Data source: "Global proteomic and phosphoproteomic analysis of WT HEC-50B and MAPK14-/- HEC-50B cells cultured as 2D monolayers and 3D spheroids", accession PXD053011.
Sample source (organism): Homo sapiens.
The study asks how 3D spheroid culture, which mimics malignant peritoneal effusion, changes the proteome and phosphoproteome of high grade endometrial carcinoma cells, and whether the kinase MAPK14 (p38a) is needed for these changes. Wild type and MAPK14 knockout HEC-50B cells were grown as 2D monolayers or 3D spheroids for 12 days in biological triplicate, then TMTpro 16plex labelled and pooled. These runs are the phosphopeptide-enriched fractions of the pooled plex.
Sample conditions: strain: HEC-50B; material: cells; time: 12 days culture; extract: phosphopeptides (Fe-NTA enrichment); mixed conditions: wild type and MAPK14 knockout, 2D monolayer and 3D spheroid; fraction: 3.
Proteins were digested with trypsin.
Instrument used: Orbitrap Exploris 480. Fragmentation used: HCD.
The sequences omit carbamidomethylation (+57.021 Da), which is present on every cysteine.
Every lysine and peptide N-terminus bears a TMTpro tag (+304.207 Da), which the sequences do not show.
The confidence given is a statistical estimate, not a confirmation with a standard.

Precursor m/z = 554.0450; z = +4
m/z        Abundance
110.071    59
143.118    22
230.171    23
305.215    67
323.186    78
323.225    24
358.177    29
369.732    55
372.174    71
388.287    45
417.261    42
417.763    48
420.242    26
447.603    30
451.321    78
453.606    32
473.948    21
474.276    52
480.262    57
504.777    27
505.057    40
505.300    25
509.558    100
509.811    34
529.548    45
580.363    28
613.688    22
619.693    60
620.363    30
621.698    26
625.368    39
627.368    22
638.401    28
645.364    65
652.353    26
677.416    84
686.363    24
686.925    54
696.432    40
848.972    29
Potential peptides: {"DRS(ph)PPKS(ph)PEK": "very strong, 99%"}
Molecular formula: C72[13C]21H158N18[15N]6O32P2
Explained intensity: 37%
Cleavages seen: 5 of 9
Source protein: Serine/arginine repetitive matrix protein 2 (SRRM2, Q9UQ35)
Protein positions: 402-411
Stretches of unproven order: R2-S3, P4-S7
What each peak is: 451.321 -> y1 +K, 580.363 -> y2 +E, 677.416 -> y3 +P, 420.242 -> b1 +D, 372.174 -> b3²⁺ +RS(ph), 638.401 -> y6-H3PO4²⁺, 686.925 -> y7-H3PO4²⁺, 645.364 -> b3-H3PO4, 323.186 -> b3-H3PO4²⁺, 529.548 -> p-H3PO4⁴⁺, 305.215 -> intact tag